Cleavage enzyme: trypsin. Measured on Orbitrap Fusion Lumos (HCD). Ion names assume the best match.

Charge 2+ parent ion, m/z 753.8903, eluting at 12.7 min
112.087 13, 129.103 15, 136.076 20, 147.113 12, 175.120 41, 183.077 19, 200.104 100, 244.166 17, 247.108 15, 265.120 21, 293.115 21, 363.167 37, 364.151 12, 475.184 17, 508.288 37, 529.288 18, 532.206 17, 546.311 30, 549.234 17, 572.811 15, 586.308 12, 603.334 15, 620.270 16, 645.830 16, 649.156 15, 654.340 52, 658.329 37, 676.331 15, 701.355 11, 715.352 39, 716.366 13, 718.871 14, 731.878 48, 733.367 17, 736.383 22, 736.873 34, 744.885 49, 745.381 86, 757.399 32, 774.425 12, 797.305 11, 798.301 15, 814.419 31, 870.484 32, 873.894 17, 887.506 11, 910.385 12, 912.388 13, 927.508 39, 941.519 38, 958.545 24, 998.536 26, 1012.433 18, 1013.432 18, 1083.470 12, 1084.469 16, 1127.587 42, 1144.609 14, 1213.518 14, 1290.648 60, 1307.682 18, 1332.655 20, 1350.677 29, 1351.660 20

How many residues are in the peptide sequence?
12 residues.

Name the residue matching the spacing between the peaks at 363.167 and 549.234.
The match is glutamate (E) with carbamidomethylation: gap 186.067, residue mass 186.064.

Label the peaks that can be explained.
ion	m/z
b2+	200.104
precursor-NH3++	745.381
y10-NH3+	1290.648
y10++	654.340
precursor-H2O++	744.885
y9-NH3+	1127.587
y1+	175.120
b6-H2O+	715.352
y8-NH3+	941.519
b3+	363.167
y5-NH3+	658.329
y7-NH3+	870.484
y6-NH3+	757.399
b7-H2O+	814.419
y4+	546.311
y8+	958.545
imm Y	136.076
b11+	1332.655
b2-NH3+	183.077
y10+	1307.682
y4-NH3+	529.288
b4-NH3+	532.206
b4+	549.234
y10-NH3++	645.830
b5+	620.270
y9++	572.811
y9+	1144.609
imm R-NH3	112.087
y6+	774.425
y7+	887.506

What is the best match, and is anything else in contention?
1) AQYE[Carbamidomethyl]ALVETNRR, probability 0.90

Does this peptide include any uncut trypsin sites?
1 missed: after R11.

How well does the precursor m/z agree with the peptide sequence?
The expected m/z is 753.8866, making the error +4.9 ppm.